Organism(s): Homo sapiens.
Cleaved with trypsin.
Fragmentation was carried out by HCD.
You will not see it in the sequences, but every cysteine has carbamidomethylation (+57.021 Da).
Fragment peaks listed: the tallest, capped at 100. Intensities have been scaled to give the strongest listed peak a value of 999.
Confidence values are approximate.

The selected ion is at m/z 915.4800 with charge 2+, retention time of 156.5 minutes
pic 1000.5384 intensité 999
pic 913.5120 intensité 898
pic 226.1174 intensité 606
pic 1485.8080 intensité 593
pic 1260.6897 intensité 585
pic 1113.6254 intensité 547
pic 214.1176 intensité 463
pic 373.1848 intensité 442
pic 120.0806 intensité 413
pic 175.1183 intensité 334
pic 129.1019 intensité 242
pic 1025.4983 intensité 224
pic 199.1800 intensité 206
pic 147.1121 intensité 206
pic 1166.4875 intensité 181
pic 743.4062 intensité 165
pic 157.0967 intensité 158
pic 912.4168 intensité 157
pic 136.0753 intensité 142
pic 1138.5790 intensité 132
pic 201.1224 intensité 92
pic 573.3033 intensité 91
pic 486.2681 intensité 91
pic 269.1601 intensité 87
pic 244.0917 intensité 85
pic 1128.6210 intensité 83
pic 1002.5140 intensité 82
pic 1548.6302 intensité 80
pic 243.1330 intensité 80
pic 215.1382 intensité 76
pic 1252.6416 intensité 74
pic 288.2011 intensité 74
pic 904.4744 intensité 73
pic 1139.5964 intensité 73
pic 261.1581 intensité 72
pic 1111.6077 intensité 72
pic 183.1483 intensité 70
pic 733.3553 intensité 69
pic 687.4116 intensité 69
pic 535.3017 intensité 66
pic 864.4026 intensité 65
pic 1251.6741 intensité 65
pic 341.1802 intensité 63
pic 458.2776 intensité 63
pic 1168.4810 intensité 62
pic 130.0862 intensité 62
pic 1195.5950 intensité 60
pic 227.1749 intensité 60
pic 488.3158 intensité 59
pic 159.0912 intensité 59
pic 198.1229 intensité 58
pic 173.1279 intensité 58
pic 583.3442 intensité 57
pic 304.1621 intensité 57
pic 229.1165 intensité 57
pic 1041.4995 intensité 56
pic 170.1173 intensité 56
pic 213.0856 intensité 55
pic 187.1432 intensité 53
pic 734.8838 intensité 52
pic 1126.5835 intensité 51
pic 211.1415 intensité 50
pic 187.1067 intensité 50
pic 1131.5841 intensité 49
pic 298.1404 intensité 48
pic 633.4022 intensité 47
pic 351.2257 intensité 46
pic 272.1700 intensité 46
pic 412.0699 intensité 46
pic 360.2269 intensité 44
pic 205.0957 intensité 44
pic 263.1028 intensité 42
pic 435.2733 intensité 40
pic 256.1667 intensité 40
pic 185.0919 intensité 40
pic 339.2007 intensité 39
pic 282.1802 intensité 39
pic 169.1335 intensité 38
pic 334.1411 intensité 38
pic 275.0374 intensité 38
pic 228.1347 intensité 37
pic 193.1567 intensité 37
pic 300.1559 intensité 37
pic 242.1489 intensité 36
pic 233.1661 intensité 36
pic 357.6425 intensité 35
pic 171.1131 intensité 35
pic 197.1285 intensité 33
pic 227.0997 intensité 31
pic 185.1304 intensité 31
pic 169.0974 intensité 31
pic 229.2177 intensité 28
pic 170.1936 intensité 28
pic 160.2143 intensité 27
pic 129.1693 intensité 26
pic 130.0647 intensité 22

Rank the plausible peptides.
[Carbamyl]-LGMPQFLSPEAQSLLR
Estimated confidence: 99%

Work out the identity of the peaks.
y1 (175.1183), y2 (288.2011), y4 (488.3158), y6 (687.4116), y8 (913.5120), y9 (1000.5384), y10 (1113.6254), y11 (1260.6897), y13 (1485.8080), y13^2 (743.4062), b1 (157.0967), b2 (214.1176), y13-NH3^2 (734.8838), a1 (129.1019), int LS-CO (173.1279), int SP (185.0919), int PQ-CO (198.1229), int LL-CO (199.1800), int LS (201.1224), int PQ (226.1174), int PE (227.0997), int LL (227.1749), int FL-CO (233.1661), int FL (261.1581), int PEA (298.1404), int PQF (373.1848), int PQFL (486.2681), int PQFLS (573.3033), immonium F (120.0806)

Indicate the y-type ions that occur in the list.
y1, y2, y4, y6, y8, y9, y10, y11 and y13.

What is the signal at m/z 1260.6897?
The annotation at m/z 1260.6897 is y11, which stands for the last 11 residues (FLSPEAQSLLR), charge 1+.

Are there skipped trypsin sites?
Zero.